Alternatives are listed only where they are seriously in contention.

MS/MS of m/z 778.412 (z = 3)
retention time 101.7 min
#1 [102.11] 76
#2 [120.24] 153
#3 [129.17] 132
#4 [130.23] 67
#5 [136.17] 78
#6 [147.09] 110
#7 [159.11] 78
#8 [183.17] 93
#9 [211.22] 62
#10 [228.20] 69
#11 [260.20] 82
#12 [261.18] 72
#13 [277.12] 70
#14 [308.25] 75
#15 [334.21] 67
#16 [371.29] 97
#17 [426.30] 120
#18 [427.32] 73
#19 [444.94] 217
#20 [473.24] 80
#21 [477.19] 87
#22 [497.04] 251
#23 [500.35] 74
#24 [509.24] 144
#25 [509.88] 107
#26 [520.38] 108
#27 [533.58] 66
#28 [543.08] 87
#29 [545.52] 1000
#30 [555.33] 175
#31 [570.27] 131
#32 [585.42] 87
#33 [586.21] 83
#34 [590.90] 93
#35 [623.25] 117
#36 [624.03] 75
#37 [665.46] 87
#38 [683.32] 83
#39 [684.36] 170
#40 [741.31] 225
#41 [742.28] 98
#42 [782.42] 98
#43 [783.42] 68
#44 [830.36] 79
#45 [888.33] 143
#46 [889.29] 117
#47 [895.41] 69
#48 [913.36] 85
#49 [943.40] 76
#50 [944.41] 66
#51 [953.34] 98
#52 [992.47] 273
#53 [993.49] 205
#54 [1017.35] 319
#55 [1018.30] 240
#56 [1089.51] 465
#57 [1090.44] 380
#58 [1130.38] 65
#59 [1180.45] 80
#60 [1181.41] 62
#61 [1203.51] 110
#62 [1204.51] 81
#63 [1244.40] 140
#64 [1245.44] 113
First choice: RLGVEEGM[Oxidation]ELNPPIFDLFLK 0.99
Chemical formula: C107H169N25O31S
Matched intensity: 68%
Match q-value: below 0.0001
Order not shown by the fragments: R1-V4, F15-D16, L17-F18
Fragment annotation: y1 +K at 147.09; y2 +L at 260.20; y4 +LF at 520.38; y6 +FD at 782.42; y7 +I at 895.41; y8 +P at 992.47; y8 2+ at 497.04; y9 +P at 1089.51; y9 2+ at 545.52; y10 +N at 1203.51; b4 at 426.30; b5 +E at 555.33; b6 +E at 684.36; b7 +G at 741.31; b7 2+ at 371.29; b8 +M[Oxidation] at 888.33; b8 2+ at 444.94; b9 +E at 1017.35; b9 2+ at 509.24; b10 +L at 1130.38; b11 +N at 1244.40; b11 2+ at 623.25; a1 or y1-H2O at 129.17; F immonium at 120.24; b7 isotope at 742.28; y8 isotope at 993.49; b9 isotope at 1018.30; y9 isotope at 1090.44; y10 isotope at 1204.51; b11 isotope at 1245.44

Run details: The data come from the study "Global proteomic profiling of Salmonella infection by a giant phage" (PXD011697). Sample species: Salmonella phage SPN3US. Sample details: material: cells; medium: M9CA medium with glucose. Protein digestion was performed with trypsin. Instrument for these spectra: Orbitrap Fusion Lumos. Low-resolution MS/MS; allow 0.5 m/z on fragment masses.